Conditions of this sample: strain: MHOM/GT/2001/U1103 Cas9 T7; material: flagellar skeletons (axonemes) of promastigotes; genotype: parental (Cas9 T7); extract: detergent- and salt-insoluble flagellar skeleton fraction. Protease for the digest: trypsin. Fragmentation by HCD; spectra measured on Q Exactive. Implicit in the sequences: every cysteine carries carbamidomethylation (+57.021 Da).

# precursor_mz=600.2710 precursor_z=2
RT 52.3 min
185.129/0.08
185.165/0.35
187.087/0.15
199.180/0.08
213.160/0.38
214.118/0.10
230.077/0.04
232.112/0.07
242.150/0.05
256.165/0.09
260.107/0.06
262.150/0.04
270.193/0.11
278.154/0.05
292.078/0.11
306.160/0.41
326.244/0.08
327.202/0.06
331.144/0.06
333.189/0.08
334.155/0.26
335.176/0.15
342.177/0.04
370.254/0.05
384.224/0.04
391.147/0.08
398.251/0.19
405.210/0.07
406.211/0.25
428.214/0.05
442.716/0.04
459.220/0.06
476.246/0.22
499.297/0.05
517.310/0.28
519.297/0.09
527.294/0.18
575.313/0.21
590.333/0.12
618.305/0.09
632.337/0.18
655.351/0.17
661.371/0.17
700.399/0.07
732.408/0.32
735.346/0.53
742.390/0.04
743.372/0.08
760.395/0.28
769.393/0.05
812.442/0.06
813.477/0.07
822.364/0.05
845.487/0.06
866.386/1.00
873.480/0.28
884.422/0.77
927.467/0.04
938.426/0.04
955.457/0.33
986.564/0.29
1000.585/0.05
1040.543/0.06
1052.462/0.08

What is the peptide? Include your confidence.
FWMCVATER - 99%

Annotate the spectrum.
405.210 is y3, 476.246 is y4, 575.313 is y5, 735.346 is y6, 866.386 is y7, 1052.462 is y8, 334.155 is b2, 459.220 is y4-NH3, 306.160 is a2, 331.144 is internal-CVA, 391.147 is internal-MCV
Another precursor seems to contribute: RIQEQNDAIAAAIAGMK (3+, m/z 600.65): 270.193 is b2, 278.154 is y2, 335.176 is y3, 398.251 is b3, 406.211 is y4, 519.297 is y5, 527.294 is b4, 590.333 is y6, 655.351 is b5, 661.371 is y7, 732.408 is y8, 769.393 is b6, 845.487 is y9, 884.422 is b7, 955.457 is b8